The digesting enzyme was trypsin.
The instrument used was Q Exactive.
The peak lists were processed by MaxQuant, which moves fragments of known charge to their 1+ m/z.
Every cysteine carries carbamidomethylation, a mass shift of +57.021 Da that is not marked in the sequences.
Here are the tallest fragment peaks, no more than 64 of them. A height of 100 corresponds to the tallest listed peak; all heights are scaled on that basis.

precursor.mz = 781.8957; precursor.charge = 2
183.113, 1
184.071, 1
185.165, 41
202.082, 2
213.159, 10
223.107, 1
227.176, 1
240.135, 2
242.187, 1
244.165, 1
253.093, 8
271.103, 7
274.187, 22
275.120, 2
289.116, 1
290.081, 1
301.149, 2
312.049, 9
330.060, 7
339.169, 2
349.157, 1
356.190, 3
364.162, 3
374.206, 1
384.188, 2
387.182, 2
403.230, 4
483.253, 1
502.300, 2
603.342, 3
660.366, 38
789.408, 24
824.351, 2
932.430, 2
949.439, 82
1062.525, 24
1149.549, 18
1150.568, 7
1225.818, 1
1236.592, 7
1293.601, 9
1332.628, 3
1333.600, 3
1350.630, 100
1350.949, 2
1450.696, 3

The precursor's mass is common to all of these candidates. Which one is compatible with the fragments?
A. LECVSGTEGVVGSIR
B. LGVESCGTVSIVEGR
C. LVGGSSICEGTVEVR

The answer is C. Match counts for b and y ions: 0 for A, 2 for B and 13 for C.

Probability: 99%
Ion assignments:
y(13): 1350.630
y(8): 949.439
a(2): 185.165
y(6): 660.366
y(7): 789.408
y(9): 1062.525
y(2): 274.187
y(10): 1149.549
b(2): 213.159
y(12): 1293.601
y(11): 1236.592
y(3): 403.230
y(13)-H2O: 1332.628
y(5): 603.342
y(13)-NH3: 1333.600
y(4): 502.300
internal-VGGS: 301.149
internal-GGS: 202.082
b(6)-H2O: 483.253
internal-GGS-H2O: 184.071
a(3): 242.187
internal-CE: 290.081
internal-GGSS: 289.116